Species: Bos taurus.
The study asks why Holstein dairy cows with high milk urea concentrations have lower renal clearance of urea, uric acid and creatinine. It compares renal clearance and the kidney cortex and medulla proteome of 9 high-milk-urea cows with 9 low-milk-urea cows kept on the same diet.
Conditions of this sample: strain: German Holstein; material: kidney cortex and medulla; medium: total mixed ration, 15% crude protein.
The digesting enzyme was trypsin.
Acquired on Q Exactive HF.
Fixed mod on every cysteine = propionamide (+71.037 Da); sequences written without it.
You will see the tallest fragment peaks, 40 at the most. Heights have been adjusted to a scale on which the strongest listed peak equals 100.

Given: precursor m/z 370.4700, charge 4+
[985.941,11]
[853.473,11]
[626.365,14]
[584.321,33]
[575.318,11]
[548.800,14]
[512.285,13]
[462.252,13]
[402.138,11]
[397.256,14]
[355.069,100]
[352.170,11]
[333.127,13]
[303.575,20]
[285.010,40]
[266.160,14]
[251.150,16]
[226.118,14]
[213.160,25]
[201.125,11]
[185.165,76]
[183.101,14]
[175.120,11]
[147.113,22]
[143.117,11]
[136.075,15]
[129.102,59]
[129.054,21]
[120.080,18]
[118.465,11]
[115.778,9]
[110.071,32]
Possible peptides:
- VLVADKDLLDLHK (0.99)
Mods: none; Chemical formula: C67H115N17O20; Mass error: +0.3 ppm; Share of listed intensity explained: 46%; Backbone bonds with an ion: 7 of 12; Protein: FGF1 intracellular binding protein (FIBP, F6RM59); Organism: Bos taurus; Observed mass: 1477.851 Da
Peak assignments:
m/z 110.071: immonium H
m/z 129.102: y1-H2O
m/z 147.113: y1
m/z 185.165: a2
m/z 213.160: b2
m/z 266.160: y2-H2O
m/z 397.256: y3
m/z 512.285: y4
m/z 548.800: y9++
m/z 575.318: y10-H2O++
m/z 584.321: y10++
m/z 853.473: y7